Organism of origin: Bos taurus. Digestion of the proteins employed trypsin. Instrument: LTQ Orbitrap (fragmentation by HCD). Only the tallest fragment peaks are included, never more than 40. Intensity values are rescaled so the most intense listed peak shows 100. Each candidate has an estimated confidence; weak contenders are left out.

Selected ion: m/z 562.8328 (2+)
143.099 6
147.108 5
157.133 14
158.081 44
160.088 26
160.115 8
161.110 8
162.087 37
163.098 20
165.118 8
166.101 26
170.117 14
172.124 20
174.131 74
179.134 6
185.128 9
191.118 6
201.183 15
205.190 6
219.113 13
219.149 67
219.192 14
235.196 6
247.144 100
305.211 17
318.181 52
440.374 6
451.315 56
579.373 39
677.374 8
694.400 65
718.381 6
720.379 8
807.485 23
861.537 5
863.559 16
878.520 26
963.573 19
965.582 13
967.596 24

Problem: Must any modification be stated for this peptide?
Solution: Yes: an iTRAQ 8-plex tag on K7.

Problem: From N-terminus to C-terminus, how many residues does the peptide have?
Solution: 7 residues long.

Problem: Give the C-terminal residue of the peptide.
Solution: The residue is lysine (K).

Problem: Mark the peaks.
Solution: 157.13 -> int(AL-CO) | 185.13 -> int(AL) | 191.12 -> int(FA-CO) | 219.11 -> int(FA) | 219.15 -> a2 | 247.14 -> b2 | 305.21 -> whole tag | 318.18 -> b3 | 451.32 -> y1 | 579.37 -> y2 | 677.37 -> y3-NH3 | 694.40 -> y3 | 807.49 -> y4 | 878.52 -> y5

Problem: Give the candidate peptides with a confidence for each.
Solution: VFALDQK(+304.21) (confident, 98%)

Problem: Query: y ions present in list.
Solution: y1, y2, y3, y4 and y5.